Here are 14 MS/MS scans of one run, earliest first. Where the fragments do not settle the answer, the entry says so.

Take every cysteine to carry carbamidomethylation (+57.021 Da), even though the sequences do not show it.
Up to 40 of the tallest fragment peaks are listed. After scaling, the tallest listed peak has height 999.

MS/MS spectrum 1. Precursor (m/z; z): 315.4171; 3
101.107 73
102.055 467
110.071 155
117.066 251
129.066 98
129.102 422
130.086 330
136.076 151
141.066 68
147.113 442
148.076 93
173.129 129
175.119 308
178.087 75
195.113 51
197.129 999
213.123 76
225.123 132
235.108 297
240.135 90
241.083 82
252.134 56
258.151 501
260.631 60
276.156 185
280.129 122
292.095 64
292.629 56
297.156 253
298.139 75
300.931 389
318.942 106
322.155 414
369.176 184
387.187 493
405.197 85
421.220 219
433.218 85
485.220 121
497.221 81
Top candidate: no reliable match

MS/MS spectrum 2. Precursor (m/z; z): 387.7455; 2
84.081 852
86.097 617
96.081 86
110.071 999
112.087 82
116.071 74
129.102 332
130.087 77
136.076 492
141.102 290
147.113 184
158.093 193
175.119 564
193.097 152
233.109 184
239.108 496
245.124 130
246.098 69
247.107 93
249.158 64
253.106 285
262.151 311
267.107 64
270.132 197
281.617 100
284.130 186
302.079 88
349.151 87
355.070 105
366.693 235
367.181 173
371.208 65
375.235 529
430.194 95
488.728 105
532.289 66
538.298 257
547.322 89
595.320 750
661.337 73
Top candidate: KVVSVSR (about even)
Peaks accounted for: 84.081 Imm-K-NH3 | 175.119 y1 | 262.151 y2 | 158.093 y1-NH3 | 245.124 y2-NH3 | 547.322 y5 | 112.087 Imm-R-NH3

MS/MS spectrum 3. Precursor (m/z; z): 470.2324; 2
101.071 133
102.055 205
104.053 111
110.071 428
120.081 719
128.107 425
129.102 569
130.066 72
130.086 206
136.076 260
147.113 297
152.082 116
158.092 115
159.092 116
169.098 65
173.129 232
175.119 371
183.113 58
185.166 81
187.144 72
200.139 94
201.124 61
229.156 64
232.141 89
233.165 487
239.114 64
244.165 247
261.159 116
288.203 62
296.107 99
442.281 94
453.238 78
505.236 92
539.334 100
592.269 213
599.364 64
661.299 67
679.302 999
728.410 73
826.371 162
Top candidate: LFSSGTGDR (highly likely)
Bonds covered: 5 of 8
From protein: Ubiquitin conjugation factor E4 B (A0A8R2ALX6)
Residues: 550-558
Peaks accounted for: 679.302 y7 | 120.081 Imm-F | 233.165 a2 | 175.119 y1 | 592.269 y6 | 826.371 y8 | 261.159 b2 | 158.092 y1-NH3 | 505.236 y5

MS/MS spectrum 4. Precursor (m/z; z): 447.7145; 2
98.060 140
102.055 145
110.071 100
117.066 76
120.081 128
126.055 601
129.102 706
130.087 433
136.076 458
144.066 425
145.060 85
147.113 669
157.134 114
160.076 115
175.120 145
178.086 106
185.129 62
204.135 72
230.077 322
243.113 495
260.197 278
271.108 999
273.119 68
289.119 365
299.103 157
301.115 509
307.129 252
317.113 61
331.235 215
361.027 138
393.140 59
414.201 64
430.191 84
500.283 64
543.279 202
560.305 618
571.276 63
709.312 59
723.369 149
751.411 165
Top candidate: no confident match

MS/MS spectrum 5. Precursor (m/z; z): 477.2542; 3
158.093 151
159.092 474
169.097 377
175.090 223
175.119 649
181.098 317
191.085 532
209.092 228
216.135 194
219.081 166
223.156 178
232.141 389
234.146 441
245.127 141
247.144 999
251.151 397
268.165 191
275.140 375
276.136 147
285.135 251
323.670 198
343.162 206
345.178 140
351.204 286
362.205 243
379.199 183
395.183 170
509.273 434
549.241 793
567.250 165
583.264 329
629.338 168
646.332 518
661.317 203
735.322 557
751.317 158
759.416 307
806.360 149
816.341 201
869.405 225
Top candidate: no reliable match

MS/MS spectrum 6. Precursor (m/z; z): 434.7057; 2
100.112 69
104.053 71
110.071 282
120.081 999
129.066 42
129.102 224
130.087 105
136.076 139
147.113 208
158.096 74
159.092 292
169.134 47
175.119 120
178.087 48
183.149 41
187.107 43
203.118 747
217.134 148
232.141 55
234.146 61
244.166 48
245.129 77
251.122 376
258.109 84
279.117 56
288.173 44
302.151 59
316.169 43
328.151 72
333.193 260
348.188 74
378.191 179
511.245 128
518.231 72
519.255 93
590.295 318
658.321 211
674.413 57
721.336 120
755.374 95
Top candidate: FMAGEWK (highly likely)
Bonds covered: 5 of 6
From protein: E3 SUMO-protein ligase RanBP2 (A0A8R2M252)
Residues: 1978-1984
Peaks accounted for: 120.081 Imm-F | 251.122 a2 | 590.295 y5 | 159.092 Imm-W | 333.193 y2 | 129.102 y1-H2O | 147.113 y1 | 721.336 y6 | 130.087 y1-NH3 | 519.255 y4 | 258.109 AGE internal | 104.053 Imm-M | 279.117 b2 | 316.169 y2-NH3 | 129.066 AG internal

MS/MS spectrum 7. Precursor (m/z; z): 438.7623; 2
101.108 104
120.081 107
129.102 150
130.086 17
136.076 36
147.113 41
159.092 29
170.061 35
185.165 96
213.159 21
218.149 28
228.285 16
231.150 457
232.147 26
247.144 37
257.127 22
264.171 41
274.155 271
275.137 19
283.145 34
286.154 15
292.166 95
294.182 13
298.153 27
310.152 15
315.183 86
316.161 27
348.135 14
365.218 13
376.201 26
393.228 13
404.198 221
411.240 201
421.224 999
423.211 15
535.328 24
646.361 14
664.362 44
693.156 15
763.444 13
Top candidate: LVELGFAK (highly likely); LVEM[+15.9949]LKK (less likely)
Bonds covered: 6 of 7
From protein: TNase-like domain-containing protein (101741756, A0A8R1WKQ1)
Residues: 163-170
Peaks accounted for (first sequence): 129.102 y1-H2O | 120.081 Imm-F | 101.108 Imm-K | 185.165 a2 | 664.362 y6 | 147.113 y1 | 218.149 y2 | 535.328 y5 | 213.159 b2 | 130.086 y1-NH3 | 646.361 y6-H2O | 365.218 y3 | 763.444 y7

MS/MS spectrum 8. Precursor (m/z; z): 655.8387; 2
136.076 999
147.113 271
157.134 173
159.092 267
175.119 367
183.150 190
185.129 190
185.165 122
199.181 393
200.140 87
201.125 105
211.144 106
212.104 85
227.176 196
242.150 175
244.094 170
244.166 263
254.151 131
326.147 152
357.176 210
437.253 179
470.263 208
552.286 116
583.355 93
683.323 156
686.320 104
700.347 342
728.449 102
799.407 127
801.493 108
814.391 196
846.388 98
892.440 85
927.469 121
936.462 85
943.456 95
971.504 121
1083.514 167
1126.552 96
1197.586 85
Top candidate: IASFDMDGTLIK (more likely than not)
Peaks accounted for: 147.113 y1 | 244.166 a3 | 185.129 b2 | 157.134 a2 | 254.151 b3-H2O | 1126.552 y10 | 892.440 y8 | 1197.586 y11

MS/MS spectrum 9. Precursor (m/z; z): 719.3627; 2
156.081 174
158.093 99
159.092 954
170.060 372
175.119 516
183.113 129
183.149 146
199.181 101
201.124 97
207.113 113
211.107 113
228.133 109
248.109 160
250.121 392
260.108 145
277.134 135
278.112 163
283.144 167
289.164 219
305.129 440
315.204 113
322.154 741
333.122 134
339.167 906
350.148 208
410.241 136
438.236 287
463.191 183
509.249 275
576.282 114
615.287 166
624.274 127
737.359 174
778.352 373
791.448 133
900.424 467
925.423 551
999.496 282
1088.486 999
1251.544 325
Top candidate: not identified
Seems to contain ions of: WYYFYNYYR (2+), giving 175.119 y1 | 350.148 b2 | 615.287 y4 | 778.352 y5 | 925.423 y6 | 1088.486 y7 | 1251.544 y8

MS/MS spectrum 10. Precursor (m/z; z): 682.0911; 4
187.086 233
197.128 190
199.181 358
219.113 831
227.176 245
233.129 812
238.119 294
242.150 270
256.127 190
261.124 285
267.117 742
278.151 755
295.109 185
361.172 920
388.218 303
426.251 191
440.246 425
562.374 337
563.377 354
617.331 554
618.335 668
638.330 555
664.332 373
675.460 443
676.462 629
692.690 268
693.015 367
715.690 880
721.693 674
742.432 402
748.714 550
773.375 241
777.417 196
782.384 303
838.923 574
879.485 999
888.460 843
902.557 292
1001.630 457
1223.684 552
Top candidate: unidentified

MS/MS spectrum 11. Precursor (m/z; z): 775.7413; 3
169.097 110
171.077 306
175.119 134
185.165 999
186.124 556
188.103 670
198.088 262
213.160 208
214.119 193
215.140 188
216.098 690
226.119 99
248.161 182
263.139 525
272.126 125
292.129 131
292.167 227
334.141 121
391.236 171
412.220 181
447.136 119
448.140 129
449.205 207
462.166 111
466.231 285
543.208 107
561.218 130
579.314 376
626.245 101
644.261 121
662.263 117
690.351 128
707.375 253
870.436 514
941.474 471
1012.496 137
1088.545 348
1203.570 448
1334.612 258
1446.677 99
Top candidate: no peptide assigned

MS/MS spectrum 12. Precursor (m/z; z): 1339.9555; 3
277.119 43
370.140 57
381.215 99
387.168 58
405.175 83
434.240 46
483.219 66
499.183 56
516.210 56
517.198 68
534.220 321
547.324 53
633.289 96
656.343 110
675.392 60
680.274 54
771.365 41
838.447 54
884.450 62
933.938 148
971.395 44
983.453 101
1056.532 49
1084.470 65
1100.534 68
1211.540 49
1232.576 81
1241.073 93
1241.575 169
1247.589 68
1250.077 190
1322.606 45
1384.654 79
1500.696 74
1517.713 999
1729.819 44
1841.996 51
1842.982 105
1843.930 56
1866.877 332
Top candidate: unassigned

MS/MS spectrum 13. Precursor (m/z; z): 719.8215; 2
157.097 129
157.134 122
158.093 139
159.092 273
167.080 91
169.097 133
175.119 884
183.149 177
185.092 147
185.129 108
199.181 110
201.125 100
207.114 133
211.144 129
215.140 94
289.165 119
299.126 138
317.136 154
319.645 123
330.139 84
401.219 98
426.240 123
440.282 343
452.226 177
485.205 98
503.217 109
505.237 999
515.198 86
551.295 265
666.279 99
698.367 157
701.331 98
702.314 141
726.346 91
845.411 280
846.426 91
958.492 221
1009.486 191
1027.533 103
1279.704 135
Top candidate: unidentified

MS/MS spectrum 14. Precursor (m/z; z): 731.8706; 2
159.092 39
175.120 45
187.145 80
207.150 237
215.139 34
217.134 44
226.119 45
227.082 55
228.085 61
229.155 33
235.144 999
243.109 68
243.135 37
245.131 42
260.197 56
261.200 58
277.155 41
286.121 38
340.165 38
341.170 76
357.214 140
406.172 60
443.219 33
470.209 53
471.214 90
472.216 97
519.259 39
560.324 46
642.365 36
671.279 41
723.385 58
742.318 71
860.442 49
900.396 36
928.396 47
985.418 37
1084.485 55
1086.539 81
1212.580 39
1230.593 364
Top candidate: no confident match

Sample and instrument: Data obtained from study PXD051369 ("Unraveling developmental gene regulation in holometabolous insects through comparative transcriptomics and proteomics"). Sample organism: Bombyx mori. The sample: material: whole animal; time: egg, freshly laid (white); stage: egg. Protein digestion was performed with trypsin. For these measurements the instrument was Orbitrap Exploris 480 and fragmentation was done by HCD.